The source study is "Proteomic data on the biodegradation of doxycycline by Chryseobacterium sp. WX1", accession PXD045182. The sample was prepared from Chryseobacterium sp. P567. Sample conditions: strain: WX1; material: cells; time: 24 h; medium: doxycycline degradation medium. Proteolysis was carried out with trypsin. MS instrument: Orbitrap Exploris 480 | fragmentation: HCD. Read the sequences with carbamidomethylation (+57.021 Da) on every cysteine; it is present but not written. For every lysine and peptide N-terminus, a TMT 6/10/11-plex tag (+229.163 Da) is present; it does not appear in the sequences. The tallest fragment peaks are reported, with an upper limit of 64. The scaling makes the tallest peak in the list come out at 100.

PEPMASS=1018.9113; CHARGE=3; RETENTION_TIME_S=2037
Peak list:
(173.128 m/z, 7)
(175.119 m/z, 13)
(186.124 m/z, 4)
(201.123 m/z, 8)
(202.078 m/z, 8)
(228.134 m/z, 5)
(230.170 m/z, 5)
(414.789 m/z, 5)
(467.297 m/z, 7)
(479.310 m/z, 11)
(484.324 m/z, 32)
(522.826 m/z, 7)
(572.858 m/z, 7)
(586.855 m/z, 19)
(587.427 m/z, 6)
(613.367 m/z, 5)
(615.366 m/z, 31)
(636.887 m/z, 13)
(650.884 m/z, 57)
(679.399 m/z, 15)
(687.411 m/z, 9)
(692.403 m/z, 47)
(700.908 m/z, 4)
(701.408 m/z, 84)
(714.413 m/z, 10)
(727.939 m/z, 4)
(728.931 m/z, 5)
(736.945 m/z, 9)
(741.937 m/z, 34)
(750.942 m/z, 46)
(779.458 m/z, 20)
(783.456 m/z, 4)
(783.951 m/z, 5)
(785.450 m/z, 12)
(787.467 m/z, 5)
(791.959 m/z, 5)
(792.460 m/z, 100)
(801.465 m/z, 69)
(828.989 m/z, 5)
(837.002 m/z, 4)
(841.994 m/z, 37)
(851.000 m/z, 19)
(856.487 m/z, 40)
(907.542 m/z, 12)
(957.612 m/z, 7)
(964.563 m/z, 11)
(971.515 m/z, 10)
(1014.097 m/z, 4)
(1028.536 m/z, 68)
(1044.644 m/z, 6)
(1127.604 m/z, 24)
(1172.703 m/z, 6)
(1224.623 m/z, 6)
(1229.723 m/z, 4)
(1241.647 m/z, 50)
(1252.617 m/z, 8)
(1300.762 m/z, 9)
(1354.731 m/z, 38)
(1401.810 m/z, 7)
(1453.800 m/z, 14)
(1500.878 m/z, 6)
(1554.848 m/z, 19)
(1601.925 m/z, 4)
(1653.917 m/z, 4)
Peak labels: 175.119 y1, 484.324 y4, 613.367 y5, 714.413 y6, 785.450 y7, 856.487 y8, 971.515 y9, 1028.536 y10, 1127.604 y11, 1241.647 y12, 1354.731 y13, 1453.800 y14, 1554.848 y15, 1653.917 y16, 587.427 b1, 414.789 b3++, 957.612 b4, 479.310 b4++, 1044.644 b5, 522.826 b5++, 1172.703 b6, 586.855 b6++, 1229.723 b7, 615.366 b7++, 1300.762 b8, 650.884 b8++, 1401.810 b9, 701.408 b9++, 1500.878 b10, 750.942 b10++, 1601.925 b11, 801.465 b11++, 851.000 b12++, 907.542 b13++, 964.563 b14++, 1014.097 b15++, 467.297 y4-NH3, 1224.623 y12-NH3, 692.403 b9-H2O++, 741.937 b10-H2O++, 792.460 b11-H2O++, 841.994 b12-H2O++, 173.128 TV-CO internal, 201.123 TV internal, 228.134 IN internal, 230.170 cleaved tag
Putative peptide: KLQESQGATVTVINVGDAATEPVIR, 99%
PTMs: only the fixed ones | Formula: C127[13C]8H230N34[15N]2O43 | Error: -0.2 ppm | Share of listed intensity explained: 88% | Cleavages seen: 21 of 24 | Neutral mass: 3053.712 Da | Peptide ends: one end was not made by the enzyme | Residues whose order the peaks leave open: L2-Q3, P22-I24